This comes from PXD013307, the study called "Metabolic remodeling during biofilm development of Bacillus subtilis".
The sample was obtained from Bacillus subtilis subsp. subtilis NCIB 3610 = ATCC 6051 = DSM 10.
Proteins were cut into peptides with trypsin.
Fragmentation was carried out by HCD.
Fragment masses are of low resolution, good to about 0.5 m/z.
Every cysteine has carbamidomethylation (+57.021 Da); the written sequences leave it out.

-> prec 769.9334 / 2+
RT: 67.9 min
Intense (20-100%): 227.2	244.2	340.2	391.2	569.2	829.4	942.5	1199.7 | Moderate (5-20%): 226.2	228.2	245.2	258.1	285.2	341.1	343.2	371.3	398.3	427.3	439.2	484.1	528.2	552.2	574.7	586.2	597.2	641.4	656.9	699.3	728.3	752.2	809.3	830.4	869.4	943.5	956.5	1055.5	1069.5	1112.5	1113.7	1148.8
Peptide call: PELSGLITSLHFPK
Certainty: almost certain, 99%
Not ruled out: none found
Modifications: none; Backbone bonds with an ion: 11 of 13; Source protein: Glycine--tRNA ligase beta subunit (glyS, P54381); Position in protein: 132-145; Taxon: Bacillus subtilis; Observed mass: 1537.852 Da; Residues whose order the peaks leave open: P1-E2, P13-K14
Ions assigned:
244.2  y2+
391.2  y3+
528.2  y4+
641.4  y5+
728.3  y6+
829.4  y7+
942.5  y8+
1055.5  y9+
1112.5  y10+
1199.7  y11+
656.9  y12++
227.2  b2+
340.2  b3+
427.3  b4+
484.1  b5+
597.2  b6+
1148.8  b11+
574.7  b11++
226.2  y2-H2O+
569.2  a6+
830.4  y7+ isotope
943.5  y8+ isotope
1113.7  y10+ isotope